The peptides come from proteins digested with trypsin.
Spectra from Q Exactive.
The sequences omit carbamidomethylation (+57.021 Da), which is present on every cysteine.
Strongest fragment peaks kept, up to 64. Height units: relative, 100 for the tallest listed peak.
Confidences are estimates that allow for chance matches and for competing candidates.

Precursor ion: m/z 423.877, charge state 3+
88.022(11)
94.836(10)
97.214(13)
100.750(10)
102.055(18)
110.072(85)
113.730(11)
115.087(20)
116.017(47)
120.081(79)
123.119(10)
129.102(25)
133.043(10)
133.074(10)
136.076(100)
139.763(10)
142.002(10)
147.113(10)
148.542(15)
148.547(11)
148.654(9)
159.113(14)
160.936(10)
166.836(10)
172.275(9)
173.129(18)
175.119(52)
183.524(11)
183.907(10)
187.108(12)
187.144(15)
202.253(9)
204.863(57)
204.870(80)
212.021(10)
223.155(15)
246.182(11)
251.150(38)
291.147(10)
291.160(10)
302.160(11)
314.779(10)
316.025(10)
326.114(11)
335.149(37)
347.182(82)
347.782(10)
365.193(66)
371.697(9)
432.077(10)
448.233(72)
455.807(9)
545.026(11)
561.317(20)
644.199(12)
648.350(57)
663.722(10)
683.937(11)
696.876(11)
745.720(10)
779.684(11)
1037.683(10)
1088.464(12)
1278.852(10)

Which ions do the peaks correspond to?
110.072 -> immonium H; 347.182 -> b3-H2O; 448.233 -> y3; 365.193 -> b3; 648.350 -> y5; 175.119 -> y1; 251.150 -> b2; 335.149 -> y2; 561.317 -> y4; 223.155 -> a2; 133.043 -> immonium C(cam)

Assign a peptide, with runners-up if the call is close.
HINPCSLLCR, 0.99